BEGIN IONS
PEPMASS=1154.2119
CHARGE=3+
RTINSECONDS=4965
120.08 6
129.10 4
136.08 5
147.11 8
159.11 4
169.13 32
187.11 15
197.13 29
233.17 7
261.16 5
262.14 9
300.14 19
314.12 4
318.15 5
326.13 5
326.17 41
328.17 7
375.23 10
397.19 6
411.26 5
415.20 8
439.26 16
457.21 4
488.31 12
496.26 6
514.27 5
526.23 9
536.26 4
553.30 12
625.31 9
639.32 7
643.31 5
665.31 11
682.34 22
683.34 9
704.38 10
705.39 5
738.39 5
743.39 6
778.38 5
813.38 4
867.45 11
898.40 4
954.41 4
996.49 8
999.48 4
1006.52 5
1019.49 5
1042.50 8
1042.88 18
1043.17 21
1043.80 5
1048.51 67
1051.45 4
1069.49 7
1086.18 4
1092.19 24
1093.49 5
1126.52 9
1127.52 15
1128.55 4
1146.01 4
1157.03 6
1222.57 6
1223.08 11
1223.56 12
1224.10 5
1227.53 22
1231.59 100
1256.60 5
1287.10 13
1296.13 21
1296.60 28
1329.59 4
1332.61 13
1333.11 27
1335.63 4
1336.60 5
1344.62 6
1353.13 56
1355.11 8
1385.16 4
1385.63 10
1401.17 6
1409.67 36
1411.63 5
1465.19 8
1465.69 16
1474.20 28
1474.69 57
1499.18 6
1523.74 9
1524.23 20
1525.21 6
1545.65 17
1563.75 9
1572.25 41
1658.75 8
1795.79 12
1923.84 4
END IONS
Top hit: VSMPVELNEPLNTLQHLC(cam)EEMEYSELLDK, 0.99
Mods: carbamidomethylation on C18 | Elemental formula: C149H238N36O52S3 | Share of listed intensity explained: 72% | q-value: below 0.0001 | Precursor neutral mass: 3459.614 Da | Order taken from the database: V1-S2, N8-E9, P10-L11, T13-L14, S24-E25
Peaks accounted for: 129.10 y1-18 | 136.08 Y immonium | 147.11 y1 | 159.11 a2 | 169.13 internal PV-28 | 187.11 b2 | 197.13 internal PV | 262.14 y2 | 300.14 b3-18 | 318.15 b3 | 326.17 internal PVE | 328.17 internal MPV | 375.23 y3 | 397.19 b4-18 | 415.20 b4 | 439.26 internal PVEL | 457.21 internal MPVE | 488.31 y4 | 496.26 b5-18 | 514.27 b5 | 553.30 internal PVELN | 625.31 b6-18 | 643.31 b6 | 682.34 internal PVELNE | 704.38 y6 | 738.39 b7-18 | 867.45 y7 | 898.40 y14(2+) | 996.49 y8 | 999.48 b9 | 1048.51 y26(3+) | 1069.49 y17(2+) | 1092.19 y27(3+) | 1126.52 y18(2+) | 1127.52 y9 | 1222.57 y20-18(2+) | 1223.08 y20-17(2+) | 1231.59 y20(2+) | 1287.10 y21-18(2+) | 1344.62 y22-17(2+) | 1353.13 y22(2+) | 1385.63 y11 | 1401.17 y23-17(2+) | 1409.67 y23(2+) | 1465.19 y24-18(2+) | 1465.69 y24-17(2+) | 1474.20 y24(2+) | 1474.69 y24(2+) iso1 | 1523.74 y25(2+) | 1524.23 y25(2+) iso1 | 1545.65 y12 | 1563.75 y26-17(2+) | 1572.25 y26(2+) | 1658.75 y13 | 1795.79 y14 | 1923.84 y15

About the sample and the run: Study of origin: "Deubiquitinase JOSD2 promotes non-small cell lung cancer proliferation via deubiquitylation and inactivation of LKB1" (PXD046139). Material from Homo sapiens was analysed. Sample details: material: cell lysate affinity pull-down. Digested with trypsin. Fragmentation by HCD; spectra measured on Q Exactive Plus.